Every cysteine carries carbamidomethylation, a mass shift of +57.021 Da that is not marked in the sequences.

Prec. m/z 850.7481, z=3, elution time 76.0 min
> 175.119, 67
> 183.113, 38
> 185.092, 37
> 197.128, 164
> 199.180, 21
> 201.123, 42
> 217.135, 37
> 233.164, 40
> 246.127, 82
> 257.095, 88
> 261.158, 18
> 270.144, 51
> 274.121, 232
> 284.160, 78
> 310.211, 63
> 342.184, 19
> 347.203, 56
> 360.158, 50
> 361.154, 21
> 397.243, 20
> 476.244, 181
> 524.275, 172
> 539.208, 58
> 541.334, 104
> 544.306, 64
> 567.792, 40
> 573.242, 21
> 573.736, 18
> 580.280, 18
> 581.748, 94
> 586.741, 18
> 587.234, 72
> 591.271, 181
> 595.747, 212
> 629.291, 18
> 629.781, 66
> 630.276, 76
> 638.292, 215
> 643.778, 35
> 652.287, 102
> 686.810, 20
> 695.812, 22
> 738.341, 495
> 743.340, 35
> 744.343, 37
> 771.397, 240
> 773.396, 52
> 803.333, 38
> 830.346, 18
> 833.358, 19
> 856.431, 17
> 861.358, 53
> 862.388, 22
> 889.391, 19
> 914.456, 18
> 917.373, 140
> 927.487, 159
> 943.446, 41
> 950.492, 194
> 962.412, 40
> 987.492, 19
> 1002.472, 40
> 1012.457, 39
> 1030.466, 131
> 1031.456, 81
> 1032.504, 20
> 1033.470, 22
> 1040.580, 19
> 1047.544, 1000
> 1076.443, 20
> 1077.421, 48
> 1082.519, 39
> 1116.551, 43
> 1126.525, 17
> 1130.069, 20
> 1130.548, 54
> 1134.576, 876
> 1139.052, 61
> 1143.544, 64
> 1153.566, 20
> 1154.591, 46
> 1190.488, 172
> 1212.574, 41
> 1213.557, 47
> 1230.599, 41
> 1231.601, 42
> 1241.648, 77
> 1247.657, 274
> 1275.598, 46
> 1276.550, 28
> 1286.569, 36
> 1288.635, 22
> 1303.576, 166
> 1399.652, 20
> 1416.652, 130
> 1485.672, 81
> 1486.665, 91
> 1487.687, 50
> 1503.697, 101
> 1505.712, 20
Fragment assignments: 175.119: y1, 347.203: y3, 476.244: y4, 591.271: y5, 738.341: y6, 950.492: y8, 1047.544: y9, 524.275: y9^2, 1134.576: y10, 567.792: y10^2, 1247.657: y11, 1139.052: y20^2, 274.121: b2, 361.154: b3, 861.358: b7, 962.412: b8, 1076.443: b9, 1190.488: b10, 595.747: b10^2, 1303.576: b11, 652.287: b11^2, 1416.652: b12, 1503.697: b13, 1130.548: y20-NH3^2, 586.741: b10-H2O^2, 587.234: b10-NH3^2, 643.778: b11-NH3^2, 1485.672: b13-H2O, 1486.665: b13-NH3, 743.340: b13-H2O^2, 246.127: a2, 833.358: a7, 183.113: internal LS-H2O, 185.092: internal SP, 197.128: internal PV, 201.123: internal LS, 233.164: internal LF-CO, 261.158: internal LF, 284.160: internal SPV, 310.211: internal PVL, 397.243: internal LSPV
Match: LCSAEYHTNNLLSPVLFDETAR
Estimated probability: 99%
Modified residues: only the fixed ones
Formula: C111H172N30O37S
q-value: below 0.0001
Stretches of unproven order: L1-C2, A4-H7, V15-L16, T20-A21

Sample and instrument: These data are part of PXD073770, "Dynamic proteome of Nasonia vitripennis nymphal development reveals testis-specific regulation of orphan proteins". This sample is of Nasonia vitripennis origin. Proteins were digested with trypsin. MS used: Q Exactive HF.